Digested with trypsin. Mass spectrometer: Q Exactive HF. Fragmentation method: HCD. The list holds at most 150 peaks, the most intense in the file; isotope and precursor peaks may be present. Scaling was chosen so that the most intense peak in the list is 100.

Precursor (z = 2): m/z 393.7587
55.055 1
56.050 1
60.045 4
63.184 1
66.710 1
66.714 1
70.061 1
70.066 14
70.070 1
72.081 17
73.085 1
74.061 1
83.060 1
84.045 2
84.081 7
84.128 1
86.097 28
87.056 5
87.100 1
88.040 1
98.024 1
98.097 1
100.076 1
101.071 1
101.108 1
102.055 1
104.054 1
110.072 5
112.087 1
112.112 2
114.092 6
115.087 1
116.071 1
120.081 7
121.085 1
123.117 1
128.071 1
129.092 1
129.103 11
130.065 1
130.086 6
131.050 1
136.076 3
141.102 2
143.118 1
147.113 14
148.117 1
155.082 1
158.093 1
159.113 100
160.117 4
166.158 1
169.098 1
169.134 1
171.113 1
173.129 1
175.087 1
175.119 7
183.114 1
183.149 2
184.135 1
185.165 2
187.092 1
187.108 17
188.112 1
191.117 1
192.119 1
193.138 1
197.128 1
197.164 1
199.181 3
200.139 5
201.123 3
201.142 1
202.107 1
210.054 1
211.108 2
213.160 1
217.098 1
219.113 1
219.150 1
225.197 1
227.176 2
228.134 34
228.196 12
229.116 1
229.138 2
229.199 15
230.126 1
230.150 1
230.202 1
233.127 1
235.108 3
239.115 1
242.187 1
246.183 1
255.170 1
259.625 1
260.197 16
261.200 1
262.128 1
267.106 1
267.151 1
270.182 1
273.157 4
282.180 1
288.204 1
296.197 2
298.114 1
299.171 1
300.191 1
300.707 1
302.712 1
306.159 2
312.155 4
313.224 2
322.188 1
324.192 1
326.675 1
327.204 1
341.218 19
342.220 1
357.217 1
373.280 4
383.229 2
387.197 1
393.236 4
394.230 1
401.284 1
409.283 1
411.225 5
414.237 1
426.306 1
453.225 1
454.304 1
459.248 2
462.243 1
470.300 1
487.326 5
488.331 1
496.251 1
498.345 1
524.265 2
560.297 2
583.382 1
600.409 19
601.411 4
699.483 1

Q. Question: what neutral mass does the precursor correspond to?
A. 785.503 Da, from (m/z − 1.00728) × 2.

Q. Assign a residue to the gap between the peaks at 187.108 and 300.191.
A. Observed 113.083, residue mass 113.084, matched to leucine or isoleucine (L/I).

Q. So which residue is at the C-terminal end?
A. K (lysine).

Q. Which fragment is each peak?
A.
147.113 → y1
260.197 → y2
373.280 → y3
487.326 → y4
600.409 → y5
300.707 → y5(2+)
699.483 → y6
187.108 → b2
300.191 → b3
414.237 → b4
129.103 → y1-18
130.086 → y1-17
242.187 → y2-18
470.300 → y4-17
583.382 → y5-17
169.098 → b2-18
282.180 → b3-18
60.045 → a1
159.113 → a2
185.165 → int VL-28
199.181 → int IL-28
200.139 → int LN-28
213.160 → int VL
227.176 → int IL
228.134 → int LN
327.204 → int VLN
341.218 → int LNI
454.304 → int LNIL
72.081 → immonium V
84.081 → immonium K-17
86.097 → immonium L/I
87.056 → immonium N
101.108 → immonium K
73.085 → immonium V M+1
87.100 → immonium L/I M+1
148.117 → y1 M+1
160.117 → a2 M+1
188.112 → b2 M+1
201.142 → int LN-28 M+1
229.138 → int LN M+1
261.200 → y2 M+1
342.220 → int LNI M+1
488.331 → y4 M+1
601.411 → y5 M+1

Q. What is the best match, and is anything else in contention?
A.
#1 SVLNILK, 0.99

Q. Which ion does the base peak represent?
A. m/z 159.113, ion a2, the first 2 residues (SV), charge 1+, minus CO.

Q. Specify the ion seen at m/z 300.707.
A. For m/z 300.707, the assignment is y5(2+): the last 5 residues (LNILK), charge 2+.